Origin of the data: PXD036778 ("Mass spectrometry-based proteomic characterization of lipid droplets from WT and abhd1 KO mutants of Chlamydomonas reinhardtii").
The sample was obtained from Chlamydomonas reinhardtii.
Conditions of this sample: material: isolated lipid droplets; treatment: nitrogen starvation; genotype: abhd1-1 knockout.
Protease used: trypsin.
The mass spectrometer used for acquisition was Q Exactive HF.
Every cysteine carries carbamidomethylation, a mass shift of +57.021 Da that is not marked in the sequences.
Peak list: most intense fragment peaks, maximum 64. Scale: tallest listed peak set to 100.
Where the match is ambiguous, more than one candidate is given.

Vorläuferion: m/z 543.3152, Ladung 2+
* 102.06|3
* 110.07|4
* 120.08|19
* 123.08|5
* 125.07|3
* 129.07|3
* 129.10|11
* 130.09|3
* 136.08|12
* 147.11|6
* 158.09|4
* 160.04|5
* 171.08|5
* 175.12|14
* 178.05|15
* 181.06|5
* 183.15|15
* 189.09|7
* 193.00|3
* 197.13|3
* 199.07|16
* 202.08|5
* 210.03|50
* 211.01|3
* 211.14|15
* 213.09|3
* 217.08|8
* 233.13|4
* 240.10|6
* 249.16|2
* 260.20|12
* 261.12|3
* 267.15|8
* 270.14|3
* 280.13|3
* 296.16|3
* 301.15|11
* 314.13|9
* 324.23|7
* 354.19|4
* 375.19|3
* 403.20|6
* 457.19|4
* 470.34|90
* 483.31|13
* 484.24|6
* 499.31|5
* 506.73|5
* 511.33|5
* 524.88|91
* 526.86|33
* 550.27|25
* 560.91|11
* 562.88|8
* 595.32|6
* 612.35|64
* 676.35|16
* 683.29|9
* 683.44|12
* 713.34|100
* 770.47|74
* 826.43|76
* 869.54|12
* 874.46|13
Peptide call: (ac)-SSVSNVPILK, 85%
Modified residues: acetylation on the N-terminus
Precursor error: +2.8 ppm
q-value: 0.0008
Protein: Phospholipid/glycerol acyltransferase domain-containing protein (CHLRE_05g248150v5, A0A2K3DS05)
Organism: Chlamydomonas reinhardtii
Order not shown by the fragments: S1-S2, N5-V6
Ions assigned: {"713.34": "b7+", "470.34": "y4+", "826.43": "b8+", "770.47": "y7+", "199.07": "b2-H2O+", "211.14": "internal PI", "183.15": "internal PI-CO", "260.20": "y2+", "683.44": "y6+", "869.54": "y8+", "301.15": "internal VSN", "129.10": "y1-H2O+", "217.08": "b2+", "189.09": "a2+", "324.23": "internal PIL", "147.11": "y1+", "202.08": "internal SN", "102.06": "a1+", "130.09": "y1-NH3+"}